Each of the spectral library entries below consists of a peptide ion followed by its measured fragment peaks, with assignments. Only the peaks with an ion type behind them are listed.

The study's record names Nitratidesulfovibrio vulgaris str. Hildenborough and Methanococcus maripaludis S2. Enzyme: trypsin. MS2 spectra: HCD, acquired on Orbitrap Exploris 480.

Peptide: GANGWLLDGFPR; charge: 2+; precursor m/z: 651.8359
[101.071, 7] <a(2)+>
[120.082, 3] <immonium F>
[129.066, 9] <b(2)+>
[159.092, 12] <immonium W>
[172.072, 4] <int. NG>
[175.120, 4] <y(1)+>
[186.089, 2] <int. AN>
[216.115, 2] <int. GW-CO>
[243.110, 5] <b(3)+>
[244.110, 5] <int. GW>
[255.147, 9] <y(2)-NH3+>
[272.137, 2] <a(4)+>
[272.173, 18] <y(2)+>
[283.105, 2] <b(4)-NH3+>
[300.132, 12] <b(4)+>
[357.194, 2] <int. GWL>
[358.153, 11] <int. NGW>
[419.243, 3] <y(3)+>
[458.217, 14] <a(5)+>
[468.204, 2] <b(5)-H2O+>
[469.185, 10] <b(5)-NH3+>
[471.238, 3] <int. NGWL>
[476.264, 52] <y(4)+>
[486.210, 6] <b(5)+>
[571.303, 3] <a(6)+>
[582.269, 7] <b(6)-NH3+>
[591.291, 42] <y(5)+>
[599.296, 4] <b(6)+>
[642.833, 3] <precursor-H2O++>
[643.325, 3] <precursor-NH3++>
[695.352, 2] <b(7)-NH3+>
[704.376, 81] <y(6)+>
[817.461, 100] <y(7)+>
[1003.541, 25] <y(8)+>
[1060.562, 27] <y(9)+>
[1174.610, 4] <y(10)+>
How sure: 99%

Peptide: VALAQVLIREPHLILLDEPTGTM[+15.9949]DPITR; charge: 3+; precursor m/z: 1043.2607
[110.072, 7] <immonium H>
[143.118, 7] <a(2)+>
[171.113, 11] <b(2)+>
[175.119, 10] <y(1)+>
[284.198, 13] <b(3)+>
[483.300, 8] <b(5)+>
[486.306, 73] <y(4)+>
[552.775, 21] <y(10)++>
[582.366, 9] <b(6)+>
[664.399, 100] <b(12)++>
[720.942, 95] <b(13)++>
[777.484, 94] <b(14)++>
[834.026, 80] <b(15)++>
[890.571, 26] <b(16)++>
[906.447, 10] <y(8)+>
[948.083, 48] <b(17)++>
[964.641, 7] <b(9)+>
[1007.490, 8] <y(9)+>
[1012.609, 57] <b(18)++>
[1037.238, 11] <precursor-H2O+++>
[1040.536, 26] <y(10)-CH4SO+>
[1093.678, 35] <b(10)+>
[1104.540, 77] <y(10)+>
[1169.584, 11] <y(11)-CH4SO+>
[1233.583, 25] <y(11)+>
[1273.680, 12] <y(22)++>
[1321.726, 11] <b(24)++>
[1327.780, 10] <b(12)+>
[1348.616, 35] <y(12)+>
[1397.704, 9] <y(13)-CH4SO+>
[1461.699, 23] <y(13)+>
[1574.781, 16] <y(14)+>
How sure: 90%

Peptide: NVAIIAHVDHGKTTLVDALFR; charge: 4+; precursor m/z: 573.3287
[110.072, 46] <immonium H>
[120.081, 17] <immonium F>
[157.134, 20] <int. AI-CO>
[175.120, 8] <y(1)+>
[185.130, 15] <int. AI>
[186.124, 100] <a(2)+>
[209.105, 8] <int. AH>
[214.120, 26] <b(2)+>
[285.157, 11] <b(3)+>
[506.310, 27] <y(4)+>
[570.312, 8] <y(15)+++>
[593.995, 9] <y(16)+++>
[594.323, 11] <y(16)+++ isotope>
[621.338, 36] <y(5)+>
[631.687, 15] <y(17)+++>
[669.384, 11] <y(18)+++>
[693.062, 26] <y(19)+++>
[720.406, 35] <y(6)+>
[736.897, 9] <y(13)++>
[833.495, 13] <y(7)+>
[854.962, 19] <y(15)++>
[890.486, 29] <y(16)++>
[934.541, 15] <y(8)+>
[947.027, 20] <y(17)++>
[1035.590, 19] <y(9)+>
How sure: 99%

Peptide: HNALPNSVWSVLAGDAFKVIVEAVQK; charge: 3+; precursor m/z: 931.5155
[110.072, 70] <immonium H>
[129.103, 23] <y(1)-H2O+>
[147.113, 13] <y(1)+>
[159.092, 21] <immonium W>
[235.084, 7] <b(2)-NH3+>
[252.110, 59] <b(2)+>
[257.162, 13] <y(2)-H2O+>
[258.145, 19] <y(2)-NH3+>
[275.173, 27] <y(2)+>
[305.136, 18] <b(3)-H2O+>
[323.148, 47] <b(3)+>
[374.241, 10] <y(3)+>
[398.205, 7] <int. PNSV>
[408.237, 24] <a(4)+>
[417.219, 9] <b(8)++>
[436.232, 100] <b(4)+>
[445.278, 19] <y(4)+>
[510.258, 15] <b(9)++>
[544.767, 16] <b(10)-H2O++>
[553.775, 10] <b(10)++>
[574.322, 17] <y(5)+>
[594.303, 33] <b(11)-H2O++>
[659.852, 9] <b(12)++>
[673.391, 15] <y(6)+>
[695.375, 7] <b(13)++>
[702.402, 8] <y(13)++>
[734.361, 9] <b(7)+>
[737.925, 8] <y(14)++>
[786.473, 23] <y(7)+>
[794.463, 10] <y(15)++>
[815.411, 8] <b(8)-H2O+>
[833.428, 37] <b(8)+>
[885.546, 24] <y(8)+>
[887.521, 9] <y(17)++>
[925.510, 8] <precursor-H2O+++>
[925.840, 21] <precursor-NH3+++>
[954.499, 7] <b(18)++>
[980.551, 13] <y(18)++>
[1004.026, 13] <b(19)++>
[1013.640, 15] <y(9)+>
[1019.509, 13] <b(9)+>
[1060.570, 11] <b(20)++>
[1088.534, 17] <b(10)-H2O+>
[1106.544, 11] <b(10)+>
[1160.701, 11] <y(10)+>
[1179.153, 82] <y(22)++>
[1205.608, 19] <b(11)+>
[1231.743, 10] <y(11)+>
[1235.690, 13] <y(23)++>
[1271.218, 19] <y(24)++>
[1318.698, 10] <b(12)+>
[1328.238, 11] <y(25)++>
[1389.733, 10] <b(13)+>
[1403.798, 35] <y(13)+>
[1474.830, 29] <y(14)+>
[1587.913, 19] <y(15)+>
How sure: 99%

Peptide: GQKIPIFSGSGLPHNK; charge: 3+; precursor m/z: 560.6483
[120.081, 90] <immonium F>
[129.102, 46] <y(1)-H2O+>
[145.062, 5] <int. SG>
[147.113, 5] <y(1)+>
[169.061, 10] <b(2)-NH3+>
[183.150, 24] <int. IP-CO>
[186.088, 17] <b(2)+>
[211.145, 14] <int. IP>
[235.119, 13] <int. PH>
[248.140, 5] <y(4)++>
[261.157, 23] <y(2)+>
[262.665, 13] <b(5)++>
[297.156, 5] <b(3)-NH3+>
[314.182, 10] <b(3)+>
[349.161, 5] <int. PHN>
[358.214, 7] <int. PIF>
[376.706, 5] <y(7)++>
[392.740, 5] <b(7)++>
[398.214, 10] <y(3)+>
[405.220, 7] <y(8)++>
[409.254, 10] <b(4)-H2O+>
[410.247, 6] <b(4)-NH3+>
[427.268, 51] <b(4)+>
[439.729, 4] <y(9)-H2O++>
[448.735, 10] <y(9)++>
[477.255, 8] <y(4)-H2O+>
[478.244, 6] <y(4)-NH3+>
[495.267, 100] <y(4)+>
[513.260, 6] <y(10)-H2O++>
[522.273, 9] <y(10)++>
[524.320, 23] <b(5)+>
[608.357, 6] <y(5)+>
[609.409, 5] <a(6)+>
[618.328, 10] <y(12)-H2O++>
[627.337, 25] <y(12)++>
[637.405, 46] <b(6)+>
[665.374, 29] <y(6)+>
[683.883, 5] <y(13)++>
[747.923, 5] <y(14)++>
[752.408, 23] <y(7)+>
[784.480, 11] <b(7)+>
[809.427, 47] <y(8)+>
[878.459, 8] <y(9)-H2O+>
[879.442, 5] <y(9)-NH3+>
[896.462, 61] <y(9)+>
[1025.514, 7] <y(10)-H2O+>
[1043.531, 34] <y(10)+>
[1072.594, 4] <b(11)+>
How sure: 99%

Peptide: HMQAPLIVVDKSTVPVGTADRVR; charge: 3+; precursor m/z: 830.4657
[110.072, 64] <immonium H>
[175.120, 8] <y(1)+>
[241.113, 18] <a(2)+>
[260.108, 4] <int. MQ>
[269.108, 77] <b(2)+>
[331.146, 3] <int. MQA>
[379.157, 25] <b(3)-H2O+>
[397.167, 19] <b(3)+>
[430.291, 12] <y(3)+>
[440.207, 3] <a(4)+>
[468.204, 36] <b(4)+>
[485.775, 9] <y(9)++>
[678.346, 4] <b(6)+>
[693.399, 43] <y(13)++>
[701.884, 3] <b(13)-H2O++>
[751.416, 4] <b(14)-H2O++>
[784.783, 4] <y(22)+++>
[791.427, 7] <b(7)+>
[800.453, 4] <y(15)++>
[824.472, 14] <precursor-H2O+++>
[824.795, 26] <precursor-NH3+++>
[849.983, 8] <y(16)++>
[890.499, 7] <b(8)+>
[906.533, 5] <y(17)++>
[952.540, 6] <y(9)-H2O+>
[953.528, 9] <y(9)-NH3+>
[963.077, 3] <y(18)++>
[970.548, 16] <y(9)+>
[989.562, 5] <b(9)+>
[1002.589, 5] <y(19)-H2O++>
[1011.595, 80] <y(19)++>
[1030.552, 3] <b(20)++>
[1038.598, 4] <y(20)-NH3++>
[1047.117, 46] <y(20)++>
[1102.152, 10] <y(21)-H2O++>
[1102.634, 33] <y(21)-NH3++>
[1104.588, 10] <b(10)+>
[1111.148, 100] <y(21)++>
[1176.671, 43] <y(22)++>
[1385.808, 5] <y(13)+>
How sure: 99%